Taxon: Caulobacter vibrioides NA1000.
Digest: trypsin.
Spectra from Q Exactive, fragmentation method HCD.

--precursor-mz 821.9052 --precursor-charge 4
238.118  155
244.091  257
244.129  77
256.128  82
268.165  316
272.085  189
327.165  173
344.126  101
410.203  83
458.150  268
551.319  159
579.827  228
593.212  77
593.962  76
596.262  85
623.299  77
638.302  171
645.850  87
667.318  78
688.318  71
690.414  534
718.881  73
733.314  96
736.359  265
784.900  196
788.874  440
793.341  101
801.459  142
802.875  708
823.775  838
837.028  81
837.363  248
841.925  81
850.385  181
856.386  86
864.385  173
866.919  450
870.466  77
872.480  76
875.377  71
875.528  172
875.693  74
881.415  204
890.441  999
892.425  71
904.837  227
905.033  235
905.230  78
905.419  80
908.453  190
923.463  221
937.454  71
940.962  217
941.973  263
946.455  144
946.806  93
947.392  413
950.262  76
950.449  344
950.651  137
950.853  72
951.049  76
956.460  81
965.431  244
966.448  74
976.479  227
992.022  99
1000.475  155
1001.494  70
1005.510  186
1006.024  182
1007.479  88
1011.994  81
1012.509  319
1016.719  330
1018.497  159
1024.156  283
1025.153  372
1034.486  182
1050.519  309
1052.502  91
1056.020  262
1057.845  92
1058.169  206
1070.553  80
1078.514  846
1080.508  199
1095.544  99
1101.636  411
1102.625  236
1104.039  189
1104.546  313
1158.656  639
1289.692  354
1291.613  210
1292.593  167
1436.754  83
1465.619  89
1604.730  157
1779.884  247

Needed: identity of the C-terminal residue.
Lysine, symbol K.

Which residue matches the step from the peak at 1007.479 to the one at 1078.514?
The gap comes to 71.035. The residue that fits is alanine (A), residue mass 71.037.

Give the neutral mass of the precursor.
That works out to 3283.592 Da: (m/z − 1.00728) × 4.

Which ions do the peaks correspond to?
y6 (690.414); y8 +GK (875.528); y10 +PE (1101.636); y10^2 (551.319); y11 +G (1158.656); y11^2 (579.827); y12 +M (1289.692); y13 +F (1436.754); y13^2 (718.881); y15^2 +DM (841.925); y16 +P (1779.884); y16^2 (890.441); y16^3 (593.962); y17^2 +T (940.962); y18^2 +A (976.479); y19^2 +A (1011.994); y21^2 +PS (1104.039); y21^3 (736.359); y28^3 (1000.475); y29^3 +A (1024.156); y30^3 +T (1057.845); b9 (1007.479); b10 +A (1078.514); b13^2 +PSA (667.318); y21-17^2 (1095.544); b3-18 (268.165); b12-17^2 (623.299); b17-18^2 (850.385); a10 (1050.519); internal APS-18 (238.118); internal AAT (244.129); internal APS (256.128); internal APSA (327.165); internal PDM (344.126); y21^2 iso1 (1104.546)

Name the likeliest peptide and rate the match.
* ITAYDGRETAPSAATPDMFMGPEGKPLSFVK (99%)